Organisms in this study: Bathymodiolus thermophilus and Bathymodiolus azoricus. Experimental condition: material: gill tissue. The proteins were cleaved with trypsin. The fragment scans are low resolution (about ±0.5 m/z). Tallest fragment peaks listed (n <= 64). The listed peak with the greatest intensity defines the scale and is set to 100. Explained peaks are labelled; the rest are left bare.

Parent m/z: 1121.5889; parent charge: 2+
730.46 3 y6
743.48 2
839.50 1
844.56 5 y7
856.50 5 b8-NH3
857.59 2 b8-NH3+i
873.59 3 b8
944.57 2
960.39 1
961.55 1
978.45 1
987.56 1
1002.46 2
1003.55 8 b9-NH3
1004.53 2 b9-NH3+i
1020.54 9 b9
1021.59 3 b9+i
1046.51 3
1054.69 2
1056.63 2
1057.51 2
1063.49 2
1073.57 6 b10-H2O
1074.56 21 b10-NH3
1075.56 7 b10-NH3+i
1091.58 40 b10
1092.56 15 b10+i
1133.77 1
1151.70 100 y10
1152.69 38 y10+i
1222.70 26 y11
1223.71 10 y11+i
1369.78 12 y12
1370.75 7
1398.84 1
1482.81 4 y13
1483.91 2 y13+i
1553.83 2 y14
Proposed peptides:
1) GNFQELALFAPPINPMDLVR | very likely, 90%
PTMs: none | Calculated monoisotopic mass: 2241.1616 Da | Backbone bonds with an ion: 7 of 19 | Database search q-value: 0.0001 | Neutral mass: 2241.163 Da